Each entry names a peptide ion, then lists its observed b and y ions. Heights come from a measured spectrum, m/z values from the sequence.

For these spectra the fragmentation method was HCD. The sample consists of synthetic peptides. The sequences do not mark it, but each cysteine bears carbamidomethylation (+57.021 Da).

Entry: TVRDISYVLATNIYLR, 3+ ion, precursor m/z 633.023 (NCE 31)
• (175.119 17) = y1
• (201.123 7) = b2
• (288.203 9) = y2
• (357.224 1) = b3
• (390.224 1) = y6²⁺
• (418.219 9) = b7²⁺
• (451.266 31) = y3
• (467.753 16) = b8²⁺
• (482.285 1) = y8²⁺
• (524.295 8) = b9²⁺
• (559.814 2) = b10²⁺
• (564.350 20) = y4
• (585.336 4) = b5
• (610.338 4) = b11²⁺
• (672.367 20) = b6
• (678.393 33) = y5
• (723.901 4) = b13²⁺
• (779.441 69) = y6
• (805.433 2) = b14²⁺
• (835.431 99) = b7
• (850.478 78) = y7
• (934.499 100) = b8
• (963.562 44) = y8
• (1047.583 20) = b9
• (1062.631 3) = y9
• (1118.620 7) = b10

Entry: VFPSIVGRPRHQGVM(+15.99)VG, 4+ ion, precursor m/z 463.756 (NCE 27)
• (175.108 20) = y2
• (247.144 39) = b2
• (322.143 3) = y3
• (503.609 1) = y14³⁺
• (535.960 100) = y15³⁺
• (559.972 4) = b15³⁺
• (584.982 4) = y16³⁺
• (605.317 5) = y11²⁺
• (623.862 1) = b11²⁺
• (643.381 17) = b6
• (654.851 12) = y12²⁺
• (711.393 20) = y13²⁺
• (754.909 39) = y14²⁺
• (765.936 5) = b14²⁺
• (803.436 1) = y15²⁺
• (839.454 1) = b15²⁺

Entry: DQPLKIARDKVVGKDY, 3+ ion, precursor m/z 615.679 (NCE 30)
• (182.081 12) = y1
• (244.093 39) = b2
• (297.108 11) = y2
• (341.146 3) = b3
• (425.203 3) = y3
• (454.230 1) = b4
• (482.225 10) = y4
• (519.291 2) = b9²⁺
• (540.296 1) = y9²⁺
• (575.814 4) = y10²⁺
• (581.293 7) = y5
• (583.338 2) = b10²⁺
• (632.356 11) = y11²⁺
• (632.872 7) = b11²⁺
• (680.361 3) = y6
• (682.406 4) = b12²⁺
• (695.409 1) = b6
• (696.404 18) = y12²⁺
• (752.946 10) = y13²⁺
• (766.446 2) = b7
• (774.965 7) = b14²⁺
• (801.472 100) = y14²⁺
• (808.456 2) = y7
• (832.478 3) = b15²⁺
• (1150.621 2) = y10
• (1263.706 1) = y11
• (1264.737 1) = b11
• (1391.801 1) = y12

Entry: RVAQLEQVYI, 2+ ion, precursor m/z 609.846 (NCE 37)
• (132.102 9) = y1
• (256.177 1) = b2
• (284.682 4) = b5²⁺
• (295.165 33) = y2
• (327.214 4) = b3
• (349.203 7) = b6²⁺
• (413.233 2) = b7²⁺
• (455.272 32) = b4
• (462.767 2) = b8²⁺
• (568.357 36) = b5
• (697.399 65) = b6
• (825.458 100) = b7
• (924.526 37) = b8
• (1087.589 6) = b9

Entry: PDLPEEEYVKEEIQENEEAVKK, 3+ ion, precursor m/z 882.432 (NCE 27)
• (147.113 5) = y1
• (213.087 80) = b2
• (275.208 10) = y2
• (326.171 57) = b3
• (374.276 3) = y3
• (423.224 2) = b4
• (445.313 3) = y4
• (537.775 2) = y9²⁺
• (552.266 2) = b5
• (574.356 3) = y5
• (594.317 2) = y10²⁺
• (665.314 2) = b11²⁺
• (681.309 3) = b6
• (703.398 1) = y6
• (723.360 2) = y12²⁺
• (729.835 4) = b12²⁺
• (786.377 1) = b13²⁺
• (787.407 7) = y13²⁺
• (810.352 4) = b7
• (817.441 6) = y7
• (836.941 3) = y14²⁺
• (850.407 3) = b14²⁺
• (918.473 7) = y15²⁺
• (946.484 8) = y8
• (973.415 4) = b8
• (982.994 7) = y16²⁺
• (1047.516 5) = y17²⁺
• (1072.483 6) = b9
• (1074.543 11) = y9
• (1100.992 2) = b18²⁺
• (1112.037 7) = y18²⁺
• (1136.511 3) = b19²⁺
• (1160.563 100) = y19²⁺
• (1186.045 2) = b20²⁺
• (1187.627 5) = y10
• (1200.578 2) = b10
• (1217.105 10) = y20²⁺
• (1274.619 10) = y21²⁺
• (1316.669 4) = y11
• (1445.712 5) = y12
• (1458.663 2) = b12
• (1573.807 3) = y13

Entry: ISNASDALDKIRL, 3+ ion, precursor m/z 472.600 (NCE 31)
• (132.102 81) = y1
• (201.123 19) = b2
• (288.203 7) = y2
• (322.708 2) = y5²⁺
• (379.250 2) = y6²⁺
• (401.287 6) = y3
• (414.769 13) = y7²⁺
• (472.282 64) = y8²⁺
• (515.798 24) = y9²⁺
• (529.382 12) = y4
• (551.317 28) = y10²⁺
• (608.338 39) = y11²⁺
• (642.849 10) = b12²⁺
• (644.409 19) = y5
• (651.854 100) = y12²⁺
• (828.530 14) = y7
• (943.557 13) = y8
• (1030.589 17) = y9
• (1101.626 8) = y10

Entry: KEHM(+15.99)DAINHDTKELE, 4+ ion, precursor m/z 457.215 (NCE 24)
• (148.060 100) = y1
• (198.106 18) = b3²⁺
• (261.145 20) = y2
• (271.623 20) = b4²⁺
• (329.137 29) = b5²⁺
• (364.655 18) = b6²⁺
• (364.835 36) = b9³⁺
• (395.204 55) = b3
• (403.177 77) = b10³⁺
• (421.197 9) = b7²⁺
• (436.211 31) = y7²⁺
• (477.886 54) = y12³⁺
• (478.219 83) = b8²⁺
• (479.558 5) = b12³⁺
• (493.233 13) = y8²⁺
• (518.282 7) = y4
• (522.572 21) = b13³⁺
• (523.572 13) = y13³⁺
• (549.775 36) = y9²⁺
• (560.267 73) = b14³⁺
• (566.586 30) = y14³⁺
• (585.293 48) = y10²⁺
• (619.330 61) = y5
• (642.807 44) = y11²⁺
• (654.786 12) = b11²⁺
• (716.325 17) = y12²⁺
• (734.357 51) = y6
• (783.354 10) = b13²⁺

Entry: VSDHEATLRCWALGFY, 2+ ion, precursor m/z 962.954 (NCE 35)
• (182.081 60) = y1
• (329.150 56) = y2
• (439.194 34) = b4
• (568.236 55) = b5
• (585.272 42) = b10²⁺
• (639.273 26) = b6
• (678.312 53) = b11²⁺
• (713.830 100) = b12²⁺
• (770.372 27) = b13²⁺
• (798.883 43) = b14²⁺
• (1009.506 21) = b9
• (1072.503 21) = y8
• (1169.537 17) = b10
• (1286.635 30) = y10
• (1357.672 73) = y11
• (1426.653 19) = b12
• (1486.715 49) = y12

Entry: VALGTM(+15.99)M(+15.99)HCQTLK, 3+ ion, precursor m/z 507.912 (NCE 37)
• (147.113 69) = y1
• (171.113 100) = b2
• (260.197 32) = y2
• (341.218 5) = b4
• (361.245 23) = y3
• (393.700 8) = y6²⁺
• (467.218 5) = y7²⁺
• (489.303 11) = y4
• (540.735 10) = y8²⁺
• (591.259 10) = y9²⁺
• (619.770 38) = y10²⁺
• (649.334 37) = y5
• (676.312 9) = y11²⁺
• (786.393 43) = y6
• (933.428 14) = y7

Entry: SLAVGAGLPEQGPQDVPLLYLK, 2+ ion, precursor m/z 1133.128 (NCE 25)
• (147.113 1) = y1
• (201.123 2) = b2
• (260.197 6) = y2
• (272.160 11) = b3
• (371.229 5) = b4
• (423.260 14) = y3
• (428.250 2) = b5
• (499.287 6) = b6
• (536.344 5) = y4
• (556.309 18) = b7
• (649.428 1) = y5
• (669.393 35) = b8
• (685.888 1) = y12²⁺
• (746.481 35) = y6
• (766.446 1) = b9
• (798.935 32) = y14²⁺
• (845.549 7) = y7
• (855.477 7) = y15²⁺
• (883.988 5) = y16²⁺
• (895.488 2) = b10
• (919.507 5) = y17²⁺
• (948.017 14) = y18²⁺
• (960.576 2) = y8
• (997.552 9) = y19²⁺
• (1023.547 5) = b11
• (1033.070 4) = y20²⁺
• (1080.568 3) = b12
• (1185.688 8) = y10
• (1242.709 20) = y11
• (1370.768 6) = y12
• (1420.707 2) = b15
• (1499.810 2) = y13
• (1519.775 10) = b16
• (1596.863 100) = y14
• (1709.947 3) = y15
• (1766.969 7) = y16
• (1838.006 1) = y17
• (1842.996 2) = b19
• (1895.027 5) = y18

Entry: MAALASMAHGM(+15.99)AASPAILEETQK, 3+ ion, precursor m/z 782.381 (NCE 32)
• (147.113 8) = y1
• (203.085 75) = b2
• (274.122 100) = b3
• (275.171 7) = y2
• (376.219 21) = y3
• (387.206 10) = b4
• (458.243 3) = b5
• (471.220 2) = b10²⁺
• (505.262 18) = y4
• (514.785 13) = y9²⁺
• (544.738 2) = b11²⁺
• (545.275 2) = b6
• (580.256 4) = b12²⁺
• (634.304 22) = y5
• (747.388 30) = y6
• (799.896 15) = y15²⁺
• (835.414 6) = y16²⁺
• (860.472 14) = y7
• (884.412 3) = b9
• (900.935 2) = y17²⁺
• (944.451 13) = y18²⁺
• (979.969 23) = y19²⁺
• (1028.562 29) = y9
• (1036.511 10) = y20²⁺
• (1072.030 14) = y21²⁺
• (1107.548 5) = y22²⁺
• (1115.594 15) = y10
• (1186.631 6) = y11
• (1230.543 3) = b13
• (1257.668 8) = y12
• (1317.575 3) = b14
• (1461.725 6) = y14
• (1598.749 2) = b17
• (1598.784 2) = y15

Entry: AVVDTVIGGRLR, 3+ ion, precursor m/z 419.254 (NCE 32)
• (171.113 31) = b2
• (175.119 12) = y1
• (222.656 1) = y3²⁺
• (251.166 1) = y4²⁺
• (270.181 1) = b3
• (279.677 4) = y5²⁺
• (288.203 3) = y2
• (336.219 12) = y6²⁺
• (385.208 1) = b4
• (385.753 10) = y7²⁺
• (436.277 86) = y8²⁺
• (444.304 1) = y3
• (484.780 7) = b10²⁺
• (486.256 1) = b5
• (493.791 62) = y9²⁺
• (501.326 2) = y4
• (541.322 16) = b11²⁺
• (543.325 100) = y10²⁺
• (558.347 12) = y5
• (592.859 4) = y11²⁺
• (671.431 10) = y6
• (770.500 2) = y7
• (871.547 1) = y8
• (968.552 1) = b10
• (986.574 1) = y9

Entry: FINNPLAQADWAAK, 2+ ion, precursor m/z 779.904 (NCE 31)
• (147.113 11) = y1
• (218.150 17) = y2
• (261.160 41) = b2
• (289.187 18) = y3
• (375.203 34) = b3
• (475.266 25) = y4
• (487.259 1) = y9²⁺
• (489.246 18) = b4
• (535.785 46) = y10²⁺
• (586.298 4) = b5
• (590.293 16) = y5
• (592.807 5) = y11²⁺
• (649.828 1) = y12²⁺
• (661.330 28) = y6
• (699.382 3) = b6
• (770.420 3) = b7
• (789.389 40) = y7
• (860.426 56) = y8
• (898.478 1) = b8
• (973.510 18) = y9
• (1070.563 100) = y10
• (1084.542 1) = b10
• (1184.606 18) = y11
• (1298.649 23) = y12
• (1411.733 1) = y13

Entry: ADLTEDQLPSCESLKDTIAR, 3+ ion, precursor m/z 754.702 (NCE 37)
• (175.119 27) = y1
• (187.071 19) = b2
• (246.156 7) = y2
• (300.155 13) = b3
• (359.240 5) = y3
• (401.203 12) = b4
• (452.267 3) = y8²⁺
• (460.288 45) = y4
• (516.788 2) = y9²⁺
• (575.315 30) = y5
• (596.803 19) = y10²⁺
• (640.319 26) = y11²⁺
• (688.846 100) = y12²⁺
• (703.410 27) = y6
• (745.388 16) = y13²⁺
• (816.494 14) = y7
• (903.526 27) = y8
• (931.452 2) = y16²⁺
• (1032.568 17) = y9
• (1192.599 14) = y10
• (1279.631 23) = y11
• (1376.684 78) = y12
• (1489.768 3) = y13